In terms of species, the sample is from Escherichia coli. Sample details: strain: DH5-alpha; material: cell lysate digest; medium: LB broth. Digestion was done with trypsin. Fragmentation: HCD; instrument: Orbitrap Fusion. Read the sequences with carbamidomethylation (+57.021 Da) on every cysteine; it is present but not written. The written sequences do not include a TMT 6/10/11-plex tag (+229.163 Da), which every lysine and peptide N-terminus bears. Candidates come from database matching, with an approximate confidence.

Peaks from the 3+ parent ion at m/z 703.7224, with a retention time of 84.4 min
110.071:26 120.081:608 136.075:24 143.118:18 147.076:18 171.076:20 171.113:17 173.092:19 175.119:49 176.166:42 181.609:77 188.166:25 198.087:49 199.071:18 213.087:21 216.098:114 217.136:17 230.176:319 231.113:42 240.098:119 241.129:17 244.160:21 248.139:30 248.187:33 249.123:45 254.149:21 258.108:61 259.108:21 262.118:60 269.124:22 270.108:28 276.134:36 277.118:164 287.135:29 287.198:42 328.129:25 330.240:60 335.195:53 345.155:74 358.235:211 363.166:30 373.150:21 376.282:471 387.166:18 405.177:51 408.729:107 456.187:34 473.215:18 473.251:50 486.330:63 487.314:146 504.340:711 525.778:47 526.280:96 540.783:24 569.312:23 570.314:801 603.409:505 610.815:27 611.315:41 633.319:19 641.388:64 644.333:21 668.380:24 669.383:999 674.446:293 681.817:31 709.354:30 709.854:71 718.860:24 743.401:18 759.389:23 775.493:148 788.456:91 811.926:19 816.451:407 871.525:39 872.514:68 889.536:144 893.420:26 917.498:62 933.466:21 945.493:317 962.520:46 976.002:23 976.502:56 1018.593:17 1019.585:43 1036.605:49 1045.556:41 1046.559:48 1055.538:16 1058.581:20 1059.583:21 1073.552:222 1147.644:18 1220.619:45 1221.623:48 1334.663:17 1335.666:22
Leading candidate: GAPDVFEQFNTAVQK [99%]
Calculated monoisotopic mass: 2108.1308 Da
Error: +6.9 ppm
Share of listed intensity explained: 80%
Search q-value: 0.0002
Protein: Leucine-responsive regulatory protein (lrp, P0ACJ2)
Species: Escherichia coli
Observed mass: 2108.145 Da
Residues whose order the peaks leave open: P3-D4
Fragment assignments: 669.383 = b5+, 570.314 = b4+, 504.340 = y2+, 120.081 = imm(F), 603.409 = y3+, 376.282 = y1+, 816.451 = b6+, 945.493 = b7+, 674.446 = y4+, 1073.552 = b8+, 358.235 = b2+, 277.118 = int(FE), 775.493 = y5+, 487.314 = y2-NH3+, 889.536 = y6+, 240.098 = int(EQ-H2O), 216.098 = int(NT), 788.456 = a6+, 872.514 = y6-NH3+, 641.388 = a5+, 486.330 = y2-H2O+, 917.498 = a7+, 258.108 = int(EQ), 330.240 = a2+, 262.118 = int(FN), 405.177 = int(FEQ), 198.087 = int(NT-H2O), 1036.605 = y7+, 1046.559 = a8+ iso1, 1221.623 = b9+ iso1, 249.123 = int(FE-CO), 1220.619 = b9+, 1019.585 = y7-NH3+, 287.198 = b1+, 1045.556 = a8+, 871.525 = y6-H2O+, 276.134 = int(QF), 248.139 = int(QF-CO), 287.135 = int(NTA), 269.124 = int(NTA-H2O), 1335.666 = b10+ iso1, 259.108 = int(FE-H2O), 244.160 = y2-NH3++, 213.087 = int(PD), 173.092 = int(TA), 387.166 = int(FEQ-H2O), 1147.644 = y8-NH3+, 143.118 = int(AV-CO), 171.113 = int(AV), 1018.593 = y7-H2O+, 1334.663 = b10+, 1055.538 = b8-H2O+